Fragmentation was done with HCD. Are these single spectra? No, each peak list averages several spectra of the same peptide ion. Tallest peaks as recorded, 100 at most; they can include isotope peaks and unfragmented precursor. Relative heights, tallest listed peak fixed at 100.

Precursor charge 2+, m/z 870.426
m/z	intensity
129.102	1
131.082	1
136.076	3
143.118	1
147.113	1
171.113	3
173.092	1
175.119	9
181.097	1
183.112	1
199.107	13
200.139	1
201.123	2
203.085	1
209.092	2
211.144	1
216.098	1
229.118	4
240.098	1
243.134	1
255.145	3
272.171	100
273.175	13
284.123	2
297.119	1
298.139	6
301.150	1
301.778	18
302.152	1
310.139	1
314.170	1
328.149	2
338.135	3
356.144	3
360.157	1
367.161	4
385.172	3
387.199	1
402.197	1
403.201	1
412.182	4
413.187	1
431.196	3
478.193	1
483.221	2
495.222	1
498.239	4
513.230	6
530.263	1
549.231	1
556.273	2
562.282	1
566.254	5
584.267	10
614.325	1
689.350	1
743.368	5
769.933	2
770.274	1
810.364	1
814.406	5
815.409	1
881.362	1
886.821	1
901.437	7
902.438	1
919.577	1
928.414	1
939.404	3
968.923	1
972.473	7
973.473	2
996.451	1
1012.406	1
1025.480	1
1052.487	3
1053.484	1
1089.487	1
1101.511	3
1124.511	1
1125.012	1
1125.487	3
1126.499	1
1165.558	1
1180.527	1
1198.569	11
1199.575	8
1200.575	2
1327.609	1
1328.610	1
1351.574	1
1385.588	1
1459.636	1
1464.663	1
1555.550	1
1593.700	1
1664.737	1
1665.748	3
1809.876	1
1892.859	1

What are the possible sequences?
IEAVEPEASAEQVDPR
ID confidence: 99%

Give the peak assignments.
AV-CO internal	143.12
AV internal	171.11
y1	175.12
VE-CO internal	201.12
VE internal	229.12
b2	243.13
y2-NH3	255.15
y2	272.17
y2 M+1	273.18
PEA internal	298.14
b3	314.17
EPE-H2O internal	338.14
EPE internal	356.14
PEAS internal	385.17
y3	387.20
y5	614.33
y6	743.37
y7	814.41
y7 M+1	815.41
y8	901.44
y8 M+1	902.44
y9	972.47
y9 M+1	973.47
y10	1101.51
y11	1198.57
y11 M+1	1199.58
y11 M+2	1200.58
y12	1327.61
y12 M+1	1328.61

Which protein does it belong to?
Protein GrpE (grpE, P09372), residues 25 to 40.